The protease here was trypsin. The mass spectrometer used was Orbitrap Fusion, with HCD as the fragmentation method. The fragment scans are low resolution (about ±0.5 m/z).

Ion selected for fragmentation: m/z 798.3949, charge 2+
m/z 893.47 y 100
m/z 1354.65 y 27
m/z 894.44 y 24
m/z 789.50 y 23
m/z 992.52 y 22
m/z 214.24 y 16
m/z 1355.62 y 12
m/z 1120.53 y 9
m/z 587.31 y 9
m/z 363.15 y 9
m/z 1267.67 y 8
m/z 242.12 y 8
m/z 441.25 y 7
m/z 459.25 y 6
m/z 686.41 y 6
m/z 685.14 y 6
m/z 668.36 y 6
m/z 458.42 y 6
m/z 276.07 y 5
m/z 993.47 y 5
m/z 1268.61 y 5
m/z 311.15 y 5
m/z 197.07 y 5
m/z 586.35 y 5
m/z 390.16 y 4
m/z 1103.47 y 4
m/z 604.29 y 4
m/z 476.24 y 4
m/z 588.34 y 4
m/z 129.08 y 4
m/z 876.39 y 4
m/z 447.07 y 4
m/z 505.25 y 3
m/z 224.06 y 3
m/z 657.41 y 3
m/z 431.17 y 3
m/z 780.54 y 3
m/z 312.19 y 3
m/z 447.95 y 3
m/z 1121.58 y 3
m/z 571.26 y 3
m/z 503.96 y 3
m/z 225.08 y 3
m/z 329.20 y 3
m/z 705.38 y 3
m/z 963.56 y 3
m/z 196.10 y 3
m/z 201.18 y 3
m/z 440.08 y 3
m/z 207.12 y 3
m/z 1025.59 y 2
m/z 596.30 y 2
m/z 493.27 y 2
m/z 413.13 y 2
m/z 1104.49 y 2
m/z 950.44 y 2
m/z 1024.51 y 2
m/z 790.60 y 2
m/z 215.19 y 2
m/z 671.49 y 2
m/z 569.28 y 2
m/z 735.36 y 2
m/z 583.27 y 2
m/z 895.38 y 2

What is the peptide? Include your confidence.
QISFQVPQYDASGR, 0.99

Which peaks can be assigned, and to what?
893.47 y8 | 1354.65 y12 | 894.44 y8 iso1 | 789.50 prec-H2O++ | 992.52 y9 | 214.24 a2 or y2-H2O | 1355.62 y12 iso1 | 1120.53 y10 | 587.31 b5-NH3 | 1267.67 y11 | 242.12 b2 | 459.25 b4-NH3 | 686.41 b6-NH3 | 668.36 y6 | 993.47 y9 iso1 | 1268.61 y11 iso1 | 311.15 b3-H2O | 586.35 b5-H2O | 390.16 y4 | 1103.47 y10-NH3 | 604.29 b5 | 476.24 b4 | 588.34 b5-NH3 iso1 | 876.39 y8-NH3 | 505.25 y5 | 1121.58 y10 iso1 | 329.20 b3 | 1104.49 y10-NH3 iso1

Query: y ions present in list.
y4, y5, y6, y8, y9, y10, y11 and y12.

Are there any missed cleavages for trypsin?
It has none.